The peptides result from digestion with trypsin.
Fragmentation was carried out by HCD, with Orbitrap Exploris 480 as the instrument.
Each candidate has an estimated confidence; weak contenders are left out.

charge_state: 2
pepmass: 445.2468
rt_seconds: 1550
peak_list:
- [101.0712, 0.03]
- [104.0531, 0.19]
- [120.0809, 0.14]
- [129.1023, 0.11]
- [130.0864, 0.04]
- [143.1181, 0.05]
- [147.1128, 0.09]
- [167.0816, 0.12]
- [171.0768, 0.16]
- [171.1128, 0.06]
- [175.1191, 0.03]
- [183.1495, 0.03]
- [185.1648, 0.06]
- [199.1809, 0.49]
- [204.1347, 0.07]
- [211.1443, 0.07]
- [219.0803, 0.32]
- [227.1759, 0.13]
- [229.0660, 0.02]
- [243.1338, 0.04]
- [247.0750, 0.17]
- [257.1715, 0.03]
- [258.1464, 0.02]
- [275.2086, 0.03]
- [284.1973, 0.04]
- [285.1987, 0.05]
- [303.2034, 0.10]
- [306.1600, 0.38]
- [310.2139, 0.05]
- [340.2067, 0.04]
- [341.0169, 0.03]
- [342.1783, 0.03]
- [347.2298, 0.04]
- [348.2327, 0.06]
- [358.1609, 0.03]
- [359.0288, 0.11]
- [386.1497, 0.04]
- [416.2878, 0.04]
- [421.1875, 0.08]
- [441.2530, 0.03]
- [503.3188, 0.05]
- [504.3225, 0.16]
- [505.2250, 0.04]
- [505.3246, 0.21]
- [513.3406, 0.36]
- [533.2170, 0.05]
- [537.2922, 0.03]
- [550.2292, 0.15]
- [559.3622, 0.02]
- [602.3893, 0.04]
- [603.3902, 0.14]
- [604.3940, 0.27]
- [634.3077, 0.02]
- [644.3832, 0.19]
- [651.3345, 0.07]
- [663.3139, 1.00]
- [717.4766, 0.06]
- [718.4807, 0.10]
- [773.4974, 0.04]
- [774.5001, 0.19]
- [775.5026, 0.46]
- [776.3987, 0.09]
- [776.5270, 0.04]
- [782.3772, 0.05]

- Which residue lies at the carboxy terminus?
  That is arginine (R).

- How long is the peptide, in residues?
  It contains 7 residues.

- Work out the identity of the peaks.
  [(175.1191, "y1 +R"), (306.1600, "y2 +M"), (421.1875, "y3 +D"), (550.2292, "y4 +E"), (663.3139, "y5 +L"), (776.3987, "y6 +I"), (227.1759, "b2 +LI"), (199.1809, "a2"), (358.1609, "int(LED)"), (104.0531, "immonium M")]

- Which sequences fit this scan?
  LILEDMR
Confidence: secure
Other candidates: none found

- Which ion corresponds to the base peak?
  At m/z 663.3139 the ion is y5, which denotes the last 5 residues (LEDMR), charge 1+.

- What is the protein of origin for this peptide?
  DNA ligase (lig, Q6LYM1, Methanococcus maripaludis), residues 160 to 166.